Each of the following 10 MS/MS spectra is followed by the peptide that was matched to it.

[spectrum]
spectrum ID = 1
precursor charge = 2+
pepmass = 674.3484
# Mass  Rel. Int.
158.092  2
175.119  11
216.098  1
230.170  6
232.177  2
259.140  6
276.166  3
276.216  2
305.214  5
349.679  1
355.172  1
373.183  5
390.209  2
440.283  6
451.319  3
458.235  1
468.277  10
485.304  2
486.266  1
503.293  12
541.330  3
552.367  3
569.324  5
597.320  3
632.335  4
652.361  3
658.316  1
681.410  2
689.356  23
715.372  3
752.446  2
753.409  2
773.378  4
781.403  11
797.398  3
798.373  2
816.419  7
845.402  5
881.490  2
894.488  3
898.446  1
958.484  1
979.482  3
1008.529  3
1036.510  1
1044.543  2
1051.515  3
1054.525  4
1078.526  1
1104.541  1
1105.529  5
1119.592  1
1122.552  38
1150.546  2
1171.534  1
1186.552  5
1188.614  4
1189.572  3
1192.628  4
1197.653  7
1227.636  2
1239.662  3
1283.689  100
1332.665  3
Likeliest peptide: [+304.2071]-YTM[+15.9949]EINTR
Reliability: 99%
Modifications: a TMTpro tag on the N-terminus and oxidation on M3; Precursor error: -0.2 ppm; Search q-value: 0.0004; Taxon: Mus musculus
Assigned peaks:
- y_1, 175.119
- y_2, 276.166
- y_3, 390.209
- y_4, 503.293
- y_5, 632.335
- b_1, 468.277
- b_2, 569.324
- b_4, 845.402
- b_5, 958.484
- y_1-NH3, 158.092
- y_2-NH3, 259.140
- y_3-NH3, 373.183
- y_4-NH3, 486.266
- y_6-CH4SO, 715.372
- y_7-CH4SO, 816.419
- b_3-CH4SO, 652.361
- b_4-CH4SO, 781.403
- b_5-CH4SO, 894.488
- b_6-CH4SO, 1008.529
- b_6-H2O, 1054.525
- a_1, 440.283
- a_2, 541.330
- intact tag, 305.214

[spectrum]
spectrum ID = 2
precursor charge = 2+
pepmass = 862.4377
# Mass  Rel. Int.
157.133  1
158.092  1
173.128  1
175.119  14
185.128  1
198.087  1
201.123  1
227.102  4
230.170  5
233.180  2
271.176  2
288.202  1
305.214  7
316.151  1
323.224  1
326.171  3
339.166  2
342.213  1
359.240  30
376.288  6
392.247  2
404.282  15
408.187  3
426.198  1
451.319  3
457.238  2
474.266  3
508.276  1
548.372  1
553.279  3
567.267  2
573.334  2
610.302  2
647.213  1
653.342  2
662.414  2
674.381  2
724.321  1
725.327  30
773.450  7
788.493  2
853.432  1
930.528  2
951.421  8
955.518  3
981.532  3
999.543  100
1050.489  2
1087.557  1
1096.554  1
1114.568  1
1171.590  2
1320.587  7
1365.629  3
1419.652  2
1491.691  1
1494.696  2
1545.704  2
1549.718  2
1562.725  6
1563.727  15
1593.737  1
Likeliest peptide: [+304.2071]-VC[+45.9877]GDPEVTVDALR
Reliability: 90%
Taxon: Mus musculus
Assigned peaks:
- y_1, 175.119
- y_2, 288.202
- y_3, 359.240
- y_4, 474.266
- y_5, 573.334
- y_6, 674.381
- y_7, 773.450
- y_9, 999.543
- y_10, 1114.568
- y_11, 1171.590
- y_12, 1320.587
- b_1, 404.282
- b_2, 553.279
- b_3, 610.302
- b_4, 725.327
- b_6, 951.421
- b_7, 1050.489
- b_10, 1365.629
- y_1-NH3, 158.092
- y_2-NH3, 271.176
- y_3-NH3, 342.213
- y_4-NH3, 457.238
- y_9-H2O, 981.532
- y_10-H2O, 1096.554
- a_1, 376.288
- precursor-H2O^2, 853.432
- int AL-CO, 157.133
- int VT-CO, 173.128
- int AL, 185.128
- int VT, 201.123
- int PE, 227.102
- int TVD, 316.151
- int PEV, 326.171
- intact tag, 305.214

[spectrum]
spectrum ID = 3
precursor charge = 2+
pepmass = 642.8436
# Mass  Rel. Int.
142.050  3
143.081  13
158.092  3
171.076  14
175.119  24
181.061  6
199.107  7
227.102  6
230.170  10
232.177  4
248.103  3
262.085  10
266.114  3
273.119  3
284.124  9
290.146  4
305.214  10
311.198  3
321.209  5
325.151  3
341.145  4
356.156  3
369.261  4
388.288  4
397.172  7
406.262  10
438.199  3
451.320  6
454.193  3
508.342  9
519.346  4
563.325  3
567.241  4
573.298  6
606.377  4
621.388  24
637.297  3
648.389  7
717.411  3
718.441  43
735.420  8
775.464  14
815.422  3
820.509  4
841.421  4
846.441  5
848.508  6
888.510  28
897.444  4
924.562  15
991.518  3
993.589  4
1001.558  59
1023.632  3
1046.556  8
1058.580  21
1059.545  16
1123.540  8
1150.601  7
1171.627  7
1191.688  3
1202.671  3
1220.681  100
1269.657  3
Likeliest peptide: [+304.2071]-TIESLM[+15.9949]DR
Reliability: 90%
Modifications: a TMTpro tag on the N-terminus and oxidation on M6; Precursor error: +0.8 ppm; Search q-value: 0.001
Assigned peaks:
- y_1, 175.119
- y_2, 290.146
- y_5, 637.297
- b_1, 406.262
- b_2, 519.346
- b_3, 648.389
- b_4, 735.420
- b_5, 848.508
- y_1-NH3, 158.092
- y_2-NH3, 273.119
- y_5-CH4SO, 573.298
- y_7-CH4SO, 815.422
- b_4-H2O, 717.411
- a_5, 820.509
- intact tag, 305.214

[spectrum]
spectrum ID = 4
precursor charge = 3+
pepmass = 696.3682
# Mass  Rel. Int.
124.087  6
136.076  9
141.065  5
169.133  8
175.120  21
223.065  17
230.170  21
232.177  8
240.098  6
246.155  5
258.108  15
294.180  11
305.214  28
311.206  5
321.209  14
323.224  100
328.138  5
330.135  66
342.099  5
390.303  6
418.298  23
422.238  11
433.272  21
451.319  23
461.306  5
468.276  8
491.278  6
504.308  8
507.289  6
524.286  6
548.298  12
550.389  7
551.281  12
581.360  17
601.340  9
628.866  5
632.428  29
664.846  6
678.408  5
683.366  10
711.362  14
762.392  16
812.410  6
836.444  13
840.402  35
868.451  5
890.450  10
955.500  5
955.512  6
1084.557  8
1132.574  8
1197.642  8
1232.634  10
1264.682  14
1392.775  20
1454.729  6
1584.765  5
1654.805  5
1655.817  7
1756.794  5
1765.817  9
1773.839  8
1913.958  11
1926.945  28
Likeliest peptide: [+304.2071]-QAEEQLEAC[+45.9877]GK[+304.2071]AR
Reliability: 90%
Taxon: Mus musculus
Assigned peaks:
- y_1, 175.120
- y_2, 246.155
- y_6, 955.512
- y_7, 1084.557
- y_8, 1197.642
- y_10, 1454.729
- y_12, 1654.805
- b_1, 433.272
- b_2, 504.308
- b_4, 762.392
- b_5, 890.450
- b_7, 1132.574
- intact tag, 305.214
- y_12 iso1, 1655.817

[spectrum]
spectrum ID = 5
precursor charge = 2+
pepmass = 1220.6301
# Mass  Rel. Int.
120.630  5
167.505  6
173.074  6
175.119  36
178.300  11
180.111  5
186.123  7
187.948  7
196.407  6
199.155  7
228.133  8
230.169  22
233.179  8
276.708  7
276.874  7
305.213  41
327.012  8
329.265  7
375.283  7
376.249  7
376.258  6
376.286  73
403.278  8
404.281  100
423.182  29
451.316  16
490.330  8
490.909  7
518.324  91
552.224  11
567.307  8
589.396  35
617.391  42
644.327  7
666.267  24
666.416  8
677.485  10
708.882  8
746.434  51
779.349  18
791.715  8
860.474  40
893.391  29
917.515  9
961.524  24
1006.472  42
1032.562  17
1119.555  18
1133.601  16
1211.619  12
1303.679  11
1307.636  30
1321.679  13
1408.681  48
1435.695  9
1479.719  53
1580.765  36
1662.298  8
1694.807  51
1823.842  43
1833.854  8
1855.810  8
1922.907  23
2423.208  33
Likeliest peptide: [+304.2071]-VNVENTATSTILNINEC[+45.9877]VR
Reliability: 90%
Taxon: Mus musculus
Assigned peaks:
- y_1, 175.119
- y_3, 423.182
- y_4, 552.224
- y_5, 666.267
- y_6, 779.349
- y_7, 893.391
- y_8, 1006.472
- y_9, 1119.555
- y_11, 1307.636
- y_12, 1408.681
- y_13, 1479.719
- y_14, 1580.765
- y_15, 1694.807
- y_16, 1823.842
- y_17, 1922.907
- b_1, 404.281
- b_2, 518.324
- b_3, 617.391
- b_4, 746.434
- b_5, 860.474
- b_6, 961.524
- b_7, 1032.562
- b_8, 1133.601
- b_10, 1321.679
- b_10-H2O, 1303.679
- a_1, 376.286
- a_2, 490.330
- a_3, 589.396
- precursor-H2O^2, 1211.619
- int LN, 228.133
- intact tag, 305.213

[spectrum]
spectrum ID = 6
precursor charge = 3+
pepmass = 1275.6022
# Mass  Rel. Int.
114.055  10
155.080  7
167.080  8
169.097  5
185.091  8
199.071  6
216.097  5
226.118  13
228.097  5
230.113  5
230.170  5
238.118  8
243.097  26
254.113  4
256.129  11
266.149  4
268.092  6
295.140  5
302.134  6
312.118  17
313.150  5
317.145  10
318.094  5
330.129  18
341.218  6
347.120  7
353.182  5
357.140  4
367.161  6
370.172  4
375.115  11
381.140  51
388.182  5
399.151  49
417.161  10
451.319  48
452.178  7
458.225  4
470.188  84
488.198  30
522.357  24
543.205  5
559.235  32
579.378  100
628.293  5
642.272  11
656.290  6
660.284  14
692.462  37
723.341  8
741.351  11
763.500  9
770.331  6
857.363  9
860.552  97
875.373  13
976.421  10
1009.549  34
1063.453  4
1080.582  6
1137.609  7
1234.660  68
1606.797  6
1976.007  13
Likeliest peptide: [+42.0106]-AESSAATQSPSVSSSSSGAEPSALGGGGGSPGAC[+45.9877]PALGAK[+304.2071]
Reliability: 90%
Taxon: Mus musculus
Assigned peaks:
- y_1, 451.319
- y_2, 522.357
- y_3, 579.378
- y_4, 692.462
- y_5, 763.500
- y_6, 860.552
- y_7, 1009.549
- y_8, 1080.582
- y_9, 1137.609
- y_10, 1234.660
- y_16, 1606.797
- b_1, 114.055
- b_2, 243.097
- b_3, 330.129
- b_4, 417.161
- b_5, 488.198
- b_6, 559.235
- b_7, 660.284
- b_9, 875.373
- b_3-H2O, 312.118
- b_4-H2O, 399.151
- b_5-H2O, 470.188
- b_7-H2O, 642.272
- b_8-H2O, 770.331
- b_9-H2O, 857.363
- a_3, 302.134
- int PG, 155.080
- int SP-H2O, 167.080
- int PA, 169.097
- int SP, 185.091
- int QS, 216.097
- int PGA, 226.118
- int TQ, 230.113
- int PSA-H2O, 238.118
- int PSA, 256.129
- int QSP-H2O, 295.140
- int QSP, 313.150
- int TQS, 317.145
- int AC[+45.9877]P, 318.094
- int PGAC[+45.9877], 375.115
- int ATQS, 388.182
- int PSVSS, 458.225
- int PGAC[+45.9877]PA, 543.205

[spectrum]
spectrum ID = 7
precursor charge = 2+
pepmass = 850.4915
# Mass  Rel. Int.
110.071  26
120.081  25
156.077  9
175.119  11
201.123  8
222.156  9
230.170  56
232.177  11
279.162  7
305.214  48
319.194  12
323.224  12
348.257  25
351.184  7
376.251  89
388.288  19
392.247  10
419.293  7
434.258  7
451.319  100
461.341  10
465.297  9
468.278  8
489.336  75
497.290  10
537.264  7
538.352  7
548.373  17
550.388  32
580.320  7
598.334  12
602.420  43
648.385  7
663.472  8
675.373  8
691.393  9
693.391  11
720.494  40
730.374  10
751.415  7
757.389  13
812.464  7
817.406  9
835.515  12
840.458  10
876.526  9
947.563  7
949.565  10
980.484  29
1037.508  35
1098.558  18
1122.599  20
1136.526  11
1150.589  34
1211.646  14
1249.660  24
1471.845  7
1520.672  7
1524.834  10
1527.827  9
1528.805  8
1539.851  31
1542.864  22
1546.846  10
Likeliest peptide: [+304.2071]-AILC[+45.9877]NDGLVK[+304.2071]
Reliability: 90%
Assigned peaks:
- y_1, 451.319
- y_2, 550.388
- y_3, 663.472
- y_4, 720.494
- y_5, 835.515
- y_6, 949.565
- y_7, 1098.558
- y_8, 1211.646
- b_1, 376.251
- b_2, 489.336
- b_3, 602.420
- b_4, 751.415
- b_6, 980.484
- b_7, 1037.508
- b_8, 1150.589
- b_9, 1249.660
- a_1, 348.257
- a_2, 461.341
- a_8, 1122.599
- intact tag, 305.214

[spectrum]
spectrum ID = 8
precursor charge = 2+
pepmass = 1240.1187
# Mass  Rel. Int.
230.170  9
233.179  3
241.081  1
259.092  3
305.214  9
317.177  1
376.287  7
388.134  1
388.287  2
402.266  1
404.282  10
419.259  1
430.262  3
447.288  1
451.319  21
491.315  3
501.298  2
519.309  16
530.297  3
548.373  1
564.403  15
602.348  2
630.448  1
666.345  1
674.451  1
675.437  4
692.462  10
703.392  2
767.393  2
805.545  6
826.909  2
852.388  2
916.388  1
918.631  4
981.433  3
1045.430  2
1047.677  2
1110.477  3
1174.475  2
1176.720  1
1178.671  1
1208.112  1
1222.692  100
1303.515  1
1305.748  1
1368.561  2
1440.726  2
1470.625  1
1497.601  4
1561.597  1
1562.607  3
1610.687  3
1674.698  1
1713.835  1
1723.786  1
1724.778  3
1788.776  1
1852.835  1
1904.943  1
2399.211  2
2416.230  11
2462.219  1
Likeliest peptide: [+304.2071]-VDM[+15.9949]TC[+45.9877]EEEEELLQLK[+304.2071]
Reliability: 90%
Taxon: Mus musculus
Assigned peaks:
- y_1, 451.319
- y_2, 564.403
- y_3, 692.462
- y_4, 805.545
- y_5, 918.631
- y_6, 1047.677
- y_7, 1176.720
- y_8, 1305.748
- b_1, 404.282
- b_2, 519.309
- b_3, 666.345
- b_4, 767.393
- b_5, 916.388
- b_6, 1045.430
- b_7, 1174.475
- b_8, 1303.515
- b_10, 1561.597
- b_11, 1674.698
- y_3-H2O, 674.451
- y_3-NH3, 675.437
- b_2-H2O, 501.298
- b_3-CH4SO, 602.348
- b_4-CH4SO, 703.392
- b_5-CH4SO, 852.388
- b_6-CH4SO, 981.433
- b_7-CH4SO, 1110.477
- b_9-CH4SO, 1368.561
- b_10-CH4SO, 1497.601
- b_11-CH4SO, 1610.687
- a_1, 376.287
- a_2, 491.315
- precursor-CH4SO^2, 1208.112
- int EEE, 388.134
- intact tag, 305.214

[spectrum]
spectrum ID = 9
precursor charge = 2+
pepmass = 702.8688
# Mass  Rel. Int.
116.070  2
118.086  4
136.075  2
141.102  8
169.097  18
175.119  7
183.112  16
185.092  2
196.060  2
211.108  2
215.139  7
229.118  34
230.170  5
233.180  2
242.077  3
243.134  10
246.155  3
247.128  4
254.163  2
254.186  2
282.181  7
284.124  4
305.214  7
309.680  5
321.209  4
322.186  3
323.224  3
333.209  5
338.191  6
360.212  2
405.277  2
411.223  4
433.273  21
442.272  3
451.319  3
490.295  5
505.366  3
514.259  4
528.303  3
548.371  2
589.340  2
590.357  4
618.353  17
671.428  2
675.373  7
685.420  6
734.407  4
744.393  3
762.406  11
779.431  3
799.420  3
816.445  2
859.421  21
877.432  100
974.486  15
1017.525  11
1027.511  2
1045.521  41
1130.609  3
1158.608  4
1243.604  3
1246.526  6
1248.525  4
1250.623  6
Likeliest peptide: [+304.2071]-QGQGSDPAIEV
Reliability: 99%
Modifications: a TMTpro tag on the N-terminus; Precursor error: +0.9 ppm; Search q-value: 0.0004; Taxon: Mus musculus
Assigned peaks:
- y_1, 118.086
- y_2, 247.128
- y_3, 360.212
- y_5, 528.303
- b_1, 433.273
- b_2, 490.295
- b_3, 618.353
- b_4, 675.373
- b_5, 762.406
- b_6, 877.432
- b_7, 974.486
- b_8, 1045.521
- b_9, 1158.608
- y_2-H2O, 229.118
- b_5-H2O, 744.393
- b_6-H2O, 859.421
- b_8-H2O, 1027.511
- a_1, 405.277
- a_3, 590.357
- a_5, 734.407
- a_8, 1017.525
- a_9, 1130.609
- int PA-CO, 141.102
- int PA, 169.097
- int IE-CO, 215.139
- int IE, 243.134
- int PAI, 282.181
- int DPA, 284.124
- int PAIE, 411.223
- intact tag, 305.214

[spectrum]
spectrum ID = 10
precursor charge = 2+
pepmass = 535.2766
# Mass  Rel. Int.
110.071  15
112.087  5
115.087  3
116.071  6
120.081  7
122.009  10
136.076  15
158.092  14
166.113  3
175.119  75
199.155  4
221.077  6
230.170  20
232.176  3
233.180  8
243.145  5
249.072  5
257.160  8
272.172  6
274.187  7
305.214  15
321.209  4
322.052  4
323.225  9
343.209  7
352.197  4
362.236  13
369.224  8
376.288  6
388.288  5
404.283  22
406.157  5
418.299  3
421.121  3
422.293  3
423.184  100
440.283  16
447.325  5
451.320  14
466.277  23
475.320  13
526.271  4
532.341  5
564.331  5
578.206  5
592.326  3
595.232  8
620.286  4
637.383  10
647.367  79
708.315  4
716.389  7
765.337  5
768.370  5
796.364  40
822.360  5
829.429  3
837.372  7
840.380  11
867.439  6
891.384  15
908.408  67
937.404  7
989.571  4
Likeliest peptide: [+304.2071]-GIGDC[+45.9877]VR
Reliability: 90%
Taxon: Mus musculus
Assigned peaks:
- y_1, 175.119
- y_2, 274.187
- y_3, 423.184
- y_5, 595.232
- y_6, 708.315
- b_1, 362.236
- b_2, 475.320
- b_3, 532.341
- b_4, 647.367
- b_5, 796.364
- y_1-NH3, 158.092
- y_2-NH3, 257.160
- y_3-NH3, 406.157
- y_5-NH3, 578.206
- a_2, 447.325
- a_5, 768.370
- precursor-H2O^2, 526.271
- int C[+45.9877]V-CO, 221.077
- int C[+45.9877]V, 249.072
- int GDC[+45.9877], 322.052
- int GDC[+45.9877]V, 421.121
- imm. R-NH3, 112.087
- intact tag, 305.214

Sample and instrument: Source species: Mus musculus. Proteomic atlas of aging across eight mouse tissues (aorta, brain, heart, kidney, liver, lung, gastrocnemius muscle, abdominal skin) from male mice aged 6, 15, 24 and 30 months, with 4 biological replicates per age. Whole-tissue lysates and, for five tissues, a low-soluble protein-enriched fraction were analysed with TMT16plex labelling, so each multiplexed run combines all ages. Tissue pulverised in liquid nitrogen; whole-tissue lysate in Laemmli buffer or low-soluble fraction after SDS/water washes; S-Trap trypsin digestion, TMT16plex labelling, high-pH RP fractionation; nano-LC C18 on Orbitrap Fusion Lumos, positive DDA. The protease used was trypsin. Which instrument? Orbitrap Fusion Lumos.